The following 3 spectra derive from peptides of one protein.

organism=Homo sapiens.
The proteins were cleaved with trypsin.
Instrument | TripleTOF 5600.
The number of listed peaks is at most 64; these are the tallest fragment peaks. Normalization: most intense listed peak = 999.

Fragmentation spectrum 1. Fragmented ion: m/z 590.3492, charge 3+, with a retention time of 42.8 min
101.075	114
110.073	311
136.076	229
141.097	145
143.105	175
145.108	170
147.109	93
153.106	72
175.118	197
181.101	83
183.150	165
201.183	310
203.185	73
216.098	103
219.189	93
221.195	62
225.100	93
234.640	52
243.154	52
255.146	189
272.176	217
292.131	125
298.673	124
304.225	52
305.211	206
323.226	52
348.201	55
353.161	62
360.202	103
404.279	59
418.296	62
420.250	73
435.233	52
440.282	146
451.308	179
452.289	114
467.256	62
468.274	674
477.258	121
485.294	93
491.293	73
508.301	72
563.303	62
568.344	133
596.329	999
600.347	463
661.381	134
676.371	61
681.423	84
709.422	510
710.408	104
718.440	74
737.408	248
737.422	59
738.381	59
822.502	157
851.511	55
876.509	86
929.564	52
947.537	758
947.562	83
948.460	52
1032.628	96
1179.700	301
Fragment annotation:
110.073,imm. H
136.076,imm. Y
175.118,y1
216.098,internal-SQ
225.100,internal-HS
255.146,y2-NH3
272.176,y2
305.211,cleaved tag
348.201,internal-PLH
360.202,y6-H2O 2+
435.233,internal-PLHS
440.282,a1
452.289,internal-QILP
468.274,b1
568.344,a2
596.329,b2
600.347,y5
681.423,a3
709.422,b3
737.408,y6
822.502,b4
947.537,y8
1032.628,b6
Candidates: {"[+304.2054]-YQILPLHSQIPR": 0.99}

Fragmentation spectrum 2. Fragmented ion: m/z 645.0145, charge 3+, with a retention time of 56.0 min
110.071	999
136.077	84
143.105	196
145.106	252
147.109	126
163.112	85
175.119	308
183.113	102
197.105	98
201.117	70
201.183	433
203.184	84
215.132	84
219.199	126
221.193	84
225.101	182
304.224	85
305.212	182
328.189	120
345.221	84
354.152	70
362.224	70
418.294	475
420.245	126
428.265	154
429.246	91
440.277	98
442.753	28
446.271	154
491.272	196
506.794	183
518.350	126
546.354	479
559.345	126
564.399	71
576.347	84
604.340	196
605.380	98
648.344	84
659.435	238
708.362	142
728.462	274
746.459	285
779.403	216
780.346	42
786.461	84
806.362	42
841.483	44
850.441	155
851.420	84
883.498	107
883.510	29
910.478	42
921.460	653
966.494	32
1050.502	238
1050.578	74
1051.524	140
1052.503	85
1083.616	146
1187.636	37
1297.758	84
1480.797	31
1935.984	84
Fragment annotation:
110.071,imm. H
175.119,y1
305.212,cleaved tag
345.221,y3
418.294,b1
428.265,y4-H2O
429.246,y4-NH3
446.271,y4
506.794,b6 2+
518.350,a2
546.354,b2
604.340,b9-H2O 2+
659.435,b3
708.362,y6
728.462,b4-H2O
746.459,b4
779.403,y7
850.441,y8
921.460,y9
1050.502,y10
1083.616,b7
Candidates: {"[+304.2054]-LQISHEAAAC[+45.9877]ITGLR": 0.99}

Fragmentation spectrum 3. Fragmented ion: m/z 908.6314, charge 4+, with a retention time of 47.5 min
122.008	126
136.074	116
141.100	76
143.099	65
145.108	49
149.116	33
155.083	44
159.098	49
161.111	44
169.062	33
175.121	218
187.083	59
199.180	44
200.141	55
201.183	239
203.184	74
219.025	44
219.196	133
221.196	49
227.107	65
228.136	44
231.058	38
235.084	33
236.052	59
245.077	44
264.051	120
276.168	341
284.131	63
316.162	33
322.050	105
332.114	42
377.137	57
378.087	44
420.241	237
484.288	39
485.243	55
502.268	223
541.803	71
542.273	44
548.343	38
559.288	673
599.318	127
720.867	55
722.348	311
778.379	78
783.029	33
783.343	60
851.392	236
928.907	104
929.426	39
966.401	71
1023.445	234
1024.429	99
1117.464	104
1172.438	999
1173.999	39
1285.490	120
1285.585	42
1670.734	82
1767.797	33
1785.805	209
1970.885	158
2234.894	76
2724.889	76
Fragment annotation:
136.074,imm. Y
155.083,internal-GP
175.121,y1
200.141,internal-NL-CO
228.136,internal-NL
236.052,internal-NC[+45.9877]-CO
245.077,internal-ED
264.051,internal-NC[+45.9877]
276.168,y2
377.137,internal-C[+45.9877]NL
420.241,b1
484.288,b3 2+
485.243,y4-NH3
502.268,y4
541.803,b4 2+
559.288,y5
599.318,b5 2+
720.867,b8 2+
722.348,y6
778.379,b9 2+
851.392,y7
928.907,b12 2+
966.401,y8
1023.445,y9
1117.464,b15 2+
1172.438,y10
1173.999,b16 2+
1767.797,b11-H2O
1785.805,b11
1970.885,b13
Candidates: {"[+304.2054]-DK[+304.2054]DDDGGEDDDANC[+45.9877]NLIC[+45.9877]GDEYGPETR": 0.99}

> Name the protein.
ATP-dependent RNA helicase A (DHX9, Q08211).

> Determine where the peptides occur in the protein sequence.
DKDDDGGEDDDANCNLICGDEYGPETR (595-621), YQILPLHSQIPR (681-692), LQISHEAAACITGLR (1090-1104).

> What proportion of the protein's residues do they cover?
Coverage = 54/1270 residues = 4%.